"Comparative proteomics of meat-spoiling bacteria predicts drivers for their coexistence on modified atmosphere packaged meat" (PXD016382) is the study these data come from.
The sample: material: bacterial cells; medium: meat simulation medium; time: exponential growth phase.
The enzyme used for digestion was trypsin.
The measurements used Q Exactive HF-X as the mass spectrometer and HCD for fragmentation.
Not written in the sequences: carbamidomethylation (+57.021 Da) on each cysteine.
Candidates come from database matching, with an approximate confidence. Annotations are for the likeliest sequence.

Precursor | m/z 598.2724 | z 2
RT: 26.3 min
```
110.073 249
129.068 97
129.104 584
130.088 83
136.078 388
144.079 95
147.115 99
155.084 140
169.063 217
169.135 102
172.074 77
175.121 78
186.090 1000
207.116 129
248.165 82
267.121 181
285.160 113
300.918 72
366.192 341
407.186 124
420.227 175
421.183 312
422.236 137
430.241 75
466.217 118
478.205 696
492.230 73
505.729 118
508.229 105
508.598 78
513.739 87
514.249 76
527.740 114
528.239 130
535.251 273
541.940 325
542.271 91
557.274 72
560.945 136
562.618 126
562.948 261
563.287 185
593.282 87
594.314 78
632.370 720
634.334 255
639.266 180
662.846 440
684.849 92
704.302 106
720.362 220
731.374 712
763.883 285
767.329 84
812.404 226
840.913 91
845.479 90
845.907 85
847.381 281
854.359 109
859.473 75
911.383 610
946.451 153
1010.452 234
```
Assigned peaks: b2 at 186.090, y8 at 911.383, y8-CH4SO at 847.381, y9 at 1010.452, b2-NH3 at 169.063, y5 at 639.266, y9-CH4SO at 946.451, y9++ at 505.729, b3 at 285.160, y7 at 854.359, y6 at 767.329, y1 at 175.121, y4 at 492.230, b6 at 557.274
Likeliest peptide: GQVGSQM(ox)GMER (medium); GQVGSQMGM(ox)ER (very low)
Same sequence; the site is what is uncertain.
Organism: Carnobacterium divergens
Measured neutral mass: 1194.530 Da